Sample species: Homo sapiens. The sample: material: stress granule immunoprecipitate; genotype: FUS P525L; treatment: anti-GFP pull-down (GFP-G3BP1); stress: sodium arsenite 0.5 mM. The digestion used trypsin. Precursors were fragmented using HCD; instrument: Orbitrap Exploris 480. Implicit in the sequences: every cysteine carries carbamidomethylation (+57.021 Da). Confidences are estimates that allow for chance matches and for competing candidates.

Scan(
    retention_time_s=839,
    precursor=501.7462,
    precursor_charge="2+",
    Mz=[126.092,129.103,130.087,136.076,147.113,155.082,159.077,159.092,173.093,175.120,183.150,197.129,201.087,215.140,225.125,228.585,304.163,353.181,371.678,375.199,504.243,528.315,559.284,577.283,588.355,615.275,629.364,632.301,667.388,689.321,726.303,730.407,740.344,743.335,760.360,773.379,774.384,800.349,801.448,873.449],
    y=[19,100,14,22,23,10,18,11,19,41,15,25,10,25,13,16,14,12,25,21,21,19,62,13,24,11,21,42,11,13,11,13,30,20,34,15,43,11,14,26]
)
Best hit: ELQQEAER [0.99]
Chemical formula: C40H67N13O17
Calculated monoisotopic mass: 1001.4778 Da
Error: +0.1 ppm
From protein: Centriole and centriolar satellite protein OFD1 (OFD1, O75665)
Protein's organism: Homo sapiens
Precursor neutral mass: 1001.478 Da
Order not shown by the fragments: none
Peak labels:
175.120 → y1
215.140 → a2
225.125 → b2-H2O
304.163 → y2
353.181 → b3-H2O
371.678 → y6-H2O^2
375.199 → y3
504.243 → y4
615.275 → y5-NH3
632.301 → y5
743.335 → y6-NH3
760.360 → y6
873.449 → y7